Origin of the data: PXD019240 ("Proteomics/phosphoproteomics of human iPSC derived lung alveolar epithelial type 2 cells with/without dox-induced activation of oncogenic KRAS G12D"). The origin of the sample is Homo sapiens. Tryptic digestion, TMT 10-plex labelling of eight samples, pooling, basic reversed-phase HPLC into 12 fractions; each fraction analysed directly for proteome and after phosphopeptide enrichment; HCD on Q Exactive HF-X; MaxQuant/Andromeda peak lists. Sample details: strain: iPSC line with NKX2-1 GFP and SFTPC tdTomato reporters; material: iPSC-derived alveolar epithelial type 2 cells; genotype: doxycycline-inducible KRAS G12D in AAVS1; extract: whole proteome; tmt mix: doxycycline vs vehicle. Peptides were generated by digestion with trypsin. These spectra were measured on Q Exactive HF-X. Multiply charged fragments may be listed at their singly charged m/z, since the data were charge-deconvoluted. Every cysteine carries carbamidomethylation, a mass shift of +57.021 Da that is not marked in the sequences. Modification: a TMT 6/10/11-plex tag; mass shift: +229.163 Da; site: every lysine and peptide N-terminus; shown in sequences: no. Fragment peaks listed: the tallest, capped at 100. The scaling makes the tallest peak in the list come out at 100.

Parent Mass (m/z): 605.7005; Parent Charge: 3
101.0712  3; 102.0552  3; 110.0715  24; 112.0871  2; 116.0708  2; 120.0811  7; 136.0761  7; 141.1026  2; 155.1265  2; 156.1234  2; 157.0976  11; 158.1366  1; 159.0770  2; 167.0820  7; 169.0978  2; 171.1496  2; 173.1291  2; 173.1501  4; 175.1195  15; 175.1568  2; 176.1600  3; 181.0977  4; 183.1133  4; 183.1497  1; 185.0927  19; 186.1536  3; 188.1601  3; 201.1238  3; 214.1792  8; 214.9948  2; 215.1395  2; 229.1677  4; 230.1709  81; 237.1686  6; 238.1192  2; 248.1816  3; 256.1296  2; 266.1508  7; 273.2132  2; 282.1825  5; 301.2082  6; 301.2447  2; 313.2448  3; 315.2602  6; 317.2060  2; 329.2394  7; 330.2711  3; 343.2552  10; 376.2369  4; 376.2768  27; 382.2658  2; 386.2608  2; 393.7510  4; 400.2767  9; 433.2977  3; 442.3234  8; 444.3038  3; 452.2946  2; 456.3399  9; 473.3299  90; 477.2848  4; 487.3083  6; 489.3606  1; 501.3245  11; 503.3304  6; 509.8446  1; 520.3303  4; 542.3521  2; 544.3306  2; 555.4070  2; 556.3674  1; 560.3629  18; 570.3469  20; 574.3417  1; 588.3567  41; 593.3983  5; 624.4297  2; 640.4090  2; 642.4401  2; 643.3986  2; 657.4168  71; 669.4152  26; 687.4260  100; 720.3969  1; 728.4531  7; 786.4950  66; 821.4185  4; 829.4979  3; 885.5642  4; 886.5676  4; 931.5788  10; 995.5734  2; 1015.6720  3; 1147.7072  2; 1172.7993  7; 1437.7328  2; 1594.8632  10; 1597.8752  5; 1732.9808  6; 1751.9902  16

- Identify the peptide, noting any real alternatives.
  {"AVSTVVVTTAPSPK": "90%"}

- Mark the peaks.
  y1: 376.28
y2: 473.33
y2²⁺: 237.17
y3: 560.36
y4: 657.42
y5: 728.45
y6: 829.50
b1: 301.21
b2: 400.28
b3: 487.31
b4: 588.36
b5: 687.43
b6: 786.50
b7: 885.56
y3-H2O: 542.35
b2-H2O: 382.27
b4-H2O: 570.35
b5-H2O: 669.42
a1: 273.21
int. AP-CO: 141.10
int. PS-CO: 157.10
int. PS-H2O: 167.08
int. AP: 169.10
int. TV-CO: 173.13
int. TV-H2O: 183.11
int. PS: 185.09
int. TV: 201.12
int. APS-H2O: 238.12
int. APS: 256.13
intact tag: 230.17

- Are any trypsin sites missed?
  Missed sites: 0.

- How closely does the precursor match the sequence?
  The mass error is -6.7 ppm, as the calculated m/z is 605.7046.